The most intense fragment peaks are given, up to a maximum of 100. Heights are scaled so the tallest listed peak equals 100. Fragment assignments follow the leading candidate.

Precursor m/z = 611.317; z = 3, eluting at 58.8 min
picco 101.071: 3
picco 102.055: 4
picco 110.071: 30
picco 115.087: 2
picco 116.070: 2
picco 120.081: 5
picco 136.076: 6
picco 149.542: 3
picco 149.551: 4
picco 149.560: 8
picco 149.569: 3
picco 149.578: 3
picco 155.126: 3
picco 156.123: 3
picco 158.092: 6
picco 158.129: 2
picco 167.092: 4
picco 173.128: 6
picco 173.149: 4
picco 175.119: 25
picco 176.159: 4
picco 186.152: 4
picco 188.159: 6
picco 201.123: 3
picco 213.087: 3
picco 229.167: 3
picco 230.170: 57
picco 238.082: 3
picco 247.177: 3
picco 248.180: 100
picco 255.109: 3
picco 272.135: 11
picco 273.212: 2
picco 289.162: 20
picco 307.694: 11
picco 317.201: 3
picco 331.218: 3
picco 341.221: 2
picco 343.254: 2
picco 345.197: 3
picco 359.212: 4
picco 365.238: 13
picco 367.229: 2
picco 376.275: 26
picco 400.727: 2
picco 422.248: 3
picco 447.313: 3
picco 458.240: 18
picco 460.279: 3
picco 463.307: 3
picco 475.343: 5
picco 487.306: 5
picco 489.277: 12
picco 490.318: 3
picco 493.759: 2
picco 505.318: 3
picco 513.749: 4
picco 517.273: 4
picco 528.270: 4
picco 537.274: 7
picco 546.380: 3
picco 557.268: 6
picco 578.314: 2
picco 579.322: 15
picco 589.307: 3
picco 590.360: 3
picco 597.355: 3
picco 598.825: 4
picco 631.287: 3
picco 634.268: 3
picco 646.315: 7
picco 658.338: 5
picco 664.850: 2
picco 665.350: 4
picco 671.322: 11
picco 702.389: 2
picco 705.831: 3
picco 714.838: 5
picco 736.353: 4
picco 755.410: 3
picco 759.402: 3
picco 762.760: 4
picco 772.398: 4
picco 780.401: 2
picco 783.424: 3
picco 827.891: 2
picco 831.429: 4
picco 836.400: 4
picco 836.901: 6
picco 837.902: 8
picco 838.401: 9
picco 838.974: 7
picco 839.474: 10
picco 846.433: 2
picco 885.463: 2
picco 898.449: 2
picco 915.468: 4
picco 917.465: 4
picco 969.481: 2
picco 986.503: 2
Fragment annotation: 175.119 is y(1), 289.162 is y(2), 517.273 is y(4), 646.315 is y(5), 759.402 is y(6), 846.433 is y(7), 917.465 is y(8), 307.694 is b(3)^2, 400.727 is b(5)^2, 915.468 is b(6), 458.240 is b(6)^2, 986.503 is b(7), 493.759 is b(7)^2, 537.274 is b(8)^2, 658.338 is b(10)^2, 772.398 is b(12)^2, 158.092 is y(1)-17, 272.135 is y(2)-17, 714.838 is y(13)-18^2, 597.355 is b(3)-17, 783.424 is b(5)-17, 898.449 is b(6)-17, 969.481 is b(7)-17, 528.270 is b(8)-18^2, 102.055 is imm E, 230.170 is cleaved tag
ID: [TMT6plex]-RLDGEDASLELDNR
Probability: 0.99
Modifications: a TMT 6/10/11-plex tag on the N-terminus
Elemental formula: C72[13C]4H127N22[15N]O29
Explained intensity: 33%
Bonds covered: 9 of 13
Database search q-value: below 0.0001
Measured neutral mass: 1830.929 Da
Stretches of unproven order: R1-D3, G4-E5, L11-D12

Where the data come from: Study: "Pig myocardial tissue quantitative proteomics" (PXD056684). The sample was sourced from Sus scrofa domesticus. Sample details: strain: Large White; material: myocardial tissue. Protein cleavage by trypsin. Instrument: Orbitrap Fusion (fragmentation by HCD).